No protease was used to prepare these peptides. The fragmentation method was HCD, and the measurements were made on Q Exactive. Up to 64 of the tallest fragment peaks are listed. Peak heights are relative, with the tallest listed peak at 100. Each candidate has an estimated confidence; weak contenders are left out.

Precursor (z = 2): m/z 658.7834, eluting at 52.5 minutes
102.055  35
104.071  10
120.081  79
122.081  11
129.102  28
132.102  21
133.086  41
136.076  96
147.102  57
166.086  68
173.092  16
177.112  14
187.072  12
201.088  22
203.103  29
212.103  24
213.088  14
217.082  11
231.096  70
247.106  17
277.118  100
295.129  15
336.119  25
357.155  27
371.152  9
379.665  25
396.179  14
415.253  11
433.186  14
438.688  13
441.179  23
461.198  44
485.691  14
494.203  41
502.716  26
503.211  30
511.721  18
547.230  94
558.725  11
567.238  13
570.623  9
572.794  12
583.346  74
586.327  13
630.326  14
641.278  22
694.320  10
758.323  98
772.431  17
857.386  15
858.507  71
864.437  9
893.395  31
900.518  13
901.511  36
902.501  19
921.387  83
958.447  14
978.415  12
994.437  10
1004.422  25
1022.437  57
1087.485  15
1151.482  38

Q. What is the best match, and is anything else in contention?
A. REM[Oxidation]NPNYTEF
Assignment confidence: 0.99

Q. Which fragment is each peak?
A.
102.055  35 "imm(E)"
104.071  10 "n/a"
120.081  79 "imm(F)"
122.081  11 "n/a"
129.102  28 "n/a"
132.102  21 "n/a"
133.086  41 "n/a"
136.076  96 "imm(Y)"
147.102  57 "n/a"
166.086  68 "y1"
173.092  16 "n/a"
177.112  14 "n/a"
187.072  12 "n/a"
201.088  22 "n/a"
203.103  29 "int. TE-CO"
212.103  24 "int. NP"
213.088  14 "int. TE-H2O"
217.082  11 "n/a"
231.096  70 "int. TE"
247.106  17 "n/a"
277.118  100 "y2-H2O"
295.129  15 "y2"
336.119  25 "n/a"
357.155  27 "n/a"
371.152  9 "b6-NH3²⁺"
379.665  25 "b6²⁺"
396.179  14 "y3"
415.253  11 "n/a"
433.186  14 "b3"
438.688  13 "n/a"
441.179  23 "n/a"
461.198  44 "b7²⁺"
485.691  14 "n/a"
494.203  41 "n/a"
502.716  26 "b8-H2O²⁺"
503.211  30 "b8-NH3²⁺"
511.721  18 "b8²⁺"
547.230  94 "b4"
558.725  11 "n/a"
567.238  13 "b9-H2O²⁺"
570.623  9 "n/a"
572.794  12 "n/a"
583.346  74 "n/a"
586.327  13 "n/a"
630.326  14 "n/a"
641.278  22 "n/a"
694.320  10 "n/a"
758.323  98 "b6"
772.431  17 "n/a"
857.386  15 "b7-CH4SO"
858.507  71 "n/a"
864.437  9 "n/a"
893.395  31 "a7"
900.518  13 "n/a"
901.511  36 "n/a"
902.501  19 "n/a"
921.387  83 "b7"
958.447  14 "n/a"
978.415  12 "n/a"
994.437  10 "a8"
1004.422  25 "b8-H2O"
1022.437  57 "b8"
1087.485  15 "b9-CH4SO"
1151.482  38 "b9"

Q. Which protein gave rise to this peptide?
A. Glycogen synthase kinase-3 beta (GSK3B, P49841), residues 282 to 291; number of other genes with the same peptide: 1.

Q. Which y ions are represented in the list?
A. y1, y2 and y3.

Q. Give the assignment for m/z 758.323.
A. The peak at m/z 758.323 comes from b6, that is, the first 6 residues (REMNPN), charge 1+.

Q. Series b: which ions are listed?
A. b3, b4, b6, b7, b8 and b9.